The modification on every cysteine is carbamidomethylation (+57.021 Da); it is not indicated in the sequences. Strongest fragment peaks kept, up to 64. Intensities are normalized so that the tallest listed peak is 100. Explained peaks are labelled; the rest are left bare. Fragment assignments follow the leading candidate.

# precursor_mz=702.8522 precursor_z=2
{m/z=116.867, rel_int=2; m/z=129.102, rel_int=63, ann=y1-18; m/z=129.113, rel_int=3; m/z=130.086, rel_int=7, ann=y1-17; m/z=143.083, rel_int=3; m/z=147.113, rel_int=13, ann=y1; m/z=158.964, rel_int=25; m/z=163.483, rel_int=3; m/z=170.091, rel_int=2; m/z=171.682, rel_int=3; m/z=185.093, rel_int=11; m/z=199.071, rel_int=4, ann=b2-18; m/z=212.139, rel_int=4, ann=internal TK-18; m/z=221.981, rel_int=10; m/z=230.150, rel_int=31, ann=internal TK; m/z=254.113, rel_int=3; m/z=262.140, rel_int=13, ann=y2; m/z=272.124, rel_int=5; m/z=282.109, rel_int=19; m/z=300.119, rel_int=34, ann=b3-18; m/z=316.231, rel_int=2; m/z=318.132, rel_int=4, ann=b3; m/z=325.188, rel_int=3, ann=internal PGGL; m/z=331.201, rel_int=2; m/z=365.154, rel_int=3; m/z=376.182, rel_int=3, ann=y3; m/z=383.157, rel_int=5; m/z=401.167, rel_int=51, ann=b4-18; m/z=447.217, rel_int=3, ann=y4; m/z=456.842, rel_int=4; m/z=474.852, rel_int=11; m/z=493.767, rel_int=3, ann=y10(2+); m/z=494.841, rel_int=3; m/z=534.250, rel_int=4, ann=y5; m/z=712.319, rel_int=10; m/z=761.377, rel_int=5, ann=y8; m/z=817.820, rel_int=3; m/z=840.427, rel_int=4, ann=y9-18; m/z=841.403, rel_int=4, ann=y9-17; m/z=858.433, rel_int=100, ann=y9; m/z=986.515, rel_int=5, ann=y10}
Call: (+42.01)-SSTTKPGGLSANDK
Estimated confidence: 99%
Molecular formula: C57H97N17O24 | Calculated monoisotopic mass: 1403.6892 Da | Precursor error: +0.4 ppm | Bonds covered: 9 of 13 | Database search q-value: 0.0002 | Observed mass: 1403.690 Da | Order not fixed by the main ion series: S1-T3, G7-L9

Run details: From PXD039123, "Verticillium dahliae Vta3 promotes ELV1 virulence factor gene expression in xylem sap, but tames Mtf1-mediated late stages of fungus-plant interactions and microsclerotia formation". Sampled organism(s): Verticillium dahliae JR2. The sample: strain: JR2; material: mycelium; medium: potato dextrose medium; time: 5 days growth; extract: GFP-Trap pull-down eluate. The peptides result from digestion with trypsin. Instrument of acquisition: Q Exactive HF. The peak lists were processed by MaxQuant, which moves fragments of known charge to their 1+ m/z.